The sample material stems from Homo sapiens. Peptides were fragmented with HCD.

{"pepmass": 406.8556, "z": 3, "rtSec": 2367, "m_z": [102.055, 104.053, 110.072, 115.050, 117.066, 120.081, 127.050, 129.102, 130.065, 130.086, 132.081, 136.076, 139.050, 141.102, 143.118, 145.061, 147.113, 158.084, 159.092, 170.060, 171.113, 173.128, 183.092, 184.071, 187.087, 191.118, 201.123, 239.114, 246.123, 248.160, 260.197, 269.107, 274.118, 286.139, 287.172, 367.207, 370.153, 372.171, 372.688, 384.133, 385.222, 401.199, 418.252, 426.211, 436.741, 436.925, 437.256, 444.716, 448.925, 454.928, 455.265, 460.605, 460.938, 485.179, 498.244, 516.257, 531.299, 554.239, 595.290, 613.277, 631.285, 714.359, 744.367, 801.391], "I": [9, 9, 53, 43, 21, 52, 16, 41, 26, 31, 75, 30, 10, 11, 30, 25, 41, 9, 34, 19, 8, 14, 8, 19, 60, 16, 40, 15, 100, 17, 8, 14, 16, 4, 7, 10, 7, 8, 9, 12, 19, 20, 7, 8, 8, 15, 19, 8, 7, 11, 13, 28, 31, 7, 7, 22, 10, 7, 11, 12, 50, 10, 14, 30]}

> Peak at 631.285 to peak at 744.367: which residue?
The gap comes to 113.082. The residue that fits is leucine or isoleucine (L/I), residue mass 113.084.

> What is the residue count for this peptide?
11 residues in total.

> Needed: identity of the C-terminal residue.
It is lysine (K).

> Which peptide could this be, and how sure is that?
#1 SWGSGLDMHTK | confident, 99%

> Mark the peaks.
mz,ion
147.11,y1
248.16,y2
385.22,y3
516.26,y4
631.29,y5
744.37,y6
372.69,y6(2+)
801.39,y7
401.20,y7(2+)
444.72,y8(2+)
274.12,b2
129.10,y1-18
130.09,y1-17
367.21,y3-18
498.24,y4-18
613.28,y5-18
246.12,a2
286.14,internal GLD
370.15,internal MHT
384.13,internal DMH
485.18,internal DMHT
104.05,immonium M
110.07,immonium H
159.09,immonium W